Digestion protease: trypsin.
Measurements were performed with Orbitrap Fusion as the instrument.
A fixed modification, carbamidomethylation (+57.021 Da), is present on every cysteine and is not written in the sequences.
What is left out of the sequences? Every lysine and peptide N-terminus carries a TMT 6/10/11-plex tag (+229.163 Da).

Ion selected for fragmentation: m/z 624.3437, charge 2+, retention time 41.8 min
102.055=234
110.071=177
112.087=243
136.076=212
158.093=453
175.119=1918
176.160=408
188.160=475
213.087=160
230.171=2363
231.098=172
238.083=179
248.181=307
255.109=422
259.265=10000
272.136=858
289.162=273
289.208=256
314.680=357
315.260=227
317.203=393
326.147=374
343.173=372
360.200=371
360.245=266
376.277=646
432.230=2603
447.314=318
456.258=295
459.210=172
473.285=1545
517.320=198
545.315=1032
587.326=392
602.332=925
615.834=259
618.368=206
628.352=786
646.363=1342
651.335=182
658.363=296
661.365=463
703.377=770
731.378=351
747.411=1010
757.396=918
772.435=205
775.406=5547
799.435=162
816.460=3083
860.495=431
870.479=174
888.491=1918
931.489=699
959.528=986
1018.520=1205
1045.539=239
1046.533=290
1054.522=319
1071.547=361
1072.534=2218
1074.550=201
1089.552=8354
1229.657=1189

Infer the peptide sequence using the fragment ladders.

Precursor (2+) at m/z 624.3437: neutral mass 1246.673 Da.

y ions in order from the C-terminus, measured from water plus a proton (19.018):
y1 175.119: +156.101 = R
y2 289.162: +114.043 = N
y3 360.200: +71.038 = A
y4 473.285: +113.085 = L/I
y5 602.332: +129.047 = E
y6 703.377: +101.045 = T
y7 816.460: +113.083 = L/I
y8 931.489: +115.029 = D
Remaining mass between the last y ion and MH+: 316.19 = S with the terminal +229.16

The b ions, taken from the N-terminus, build up from a proton (1.007):
b1 317.203: +316.196 = S with the terminal +229.16
b2 432.230: +115.027 = D
b3 545.315: +113.085 = L/I
b4 646.363: +101.048 = T
b5 775.406: +129.043 = E
b6 888.491: +113.085 = L/I
b7 959.528: +71.037 = A
MH+ - H2O - last b ion: 270.14 = possibly N + R (order not shown)

The matching sequence is SDLTELANR, which has a calculated mass of 1246.672 Da. The masses do not tell L from I, so that choice is not read from the ladders.

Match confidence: firm
Interpreted peaks: 175.12 y1 | 289.16 y2 | 360.20 y3 | 473.29 y4 | 602.33 y5 | 703.38 y6 | 816.46 y7 | 931.49 y8 | 317.20 b1 | 432.23 b2 | 545.32 b3 | 646.36 b4 | 775.41 b5 | 888.49 b6 | 959.53 b7 | 158.09 y1-NH3 | 272.14 y2-NH3 | 343.17 y3-NH3 | 456.26 y4-NH3 | 799.44 y7-NH3 | 628.35 b4-H2O | 757.40 b5-H2O | 870.48 b6-H2O | 289.21 a1 | 517.32 a3 | 618.37 a4 | 747.41 a5 | 860.50 a6 | 615.83 parent-NH3++ | 213.09 int. TE-H2O | 231.10 int. TE | 459.21 int. DLTE | 102.06 Imm-E | 112.09 Imm-R-NH3 | 230.17 tag ion